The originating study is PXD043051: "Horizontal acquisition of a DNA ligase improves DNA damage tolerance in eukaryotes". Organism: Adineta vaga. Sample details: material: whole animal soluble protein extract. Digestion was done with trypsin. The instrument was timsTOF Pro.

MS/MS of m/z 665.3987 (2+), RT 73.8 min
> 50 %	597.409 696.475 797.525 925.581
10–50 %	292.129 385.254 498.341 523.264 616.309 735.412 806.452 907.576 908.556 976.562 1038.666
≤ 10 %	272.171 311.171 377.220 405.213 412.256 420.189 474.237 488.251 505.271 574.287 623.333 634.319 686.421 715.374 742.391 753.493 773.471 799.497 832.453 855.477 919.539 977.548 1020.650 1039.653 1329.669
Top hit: SGFIQTVVLLPR
Estimated probability: 0.99
Lower-ranked matches: -
Modifications: none
Elemental formula: C62H104N16O16
Theoretical neutral mass: 1328.7816 Da
Explained intensity: 75%
Bond coverage: 8 of 11
Measured neutral mass: 1328.783 Da
Order taken from the database: S1-F3, P11-R12
Assignments: 925.581 -> y8; 797.525 -> y7; 696.475 -> y6; 597.409 -> y5; 292.129 -> b3; 1038.666 -> y9; 498.341 -> y4; 907.576 -> y8-H2O; 385.254 -> y3; 908.556 -> y8-NH3; 616.309 -> b6-H2O; 405.213 -> b4; 715.374 -> b7-H2O; 272.171 -> y2; 634.319 -> b6; 832.453 -> b8; 1020.650 -> y9-H2O; 377.220 -> a4
Probably mixed in: GLAIGIALVQYGR (2+), giving 412.256 -> b5; 523.264 -> y4; 735.412 -> y6; 806.452 -> y7; 919.539 -> y8; 976.562 -> y9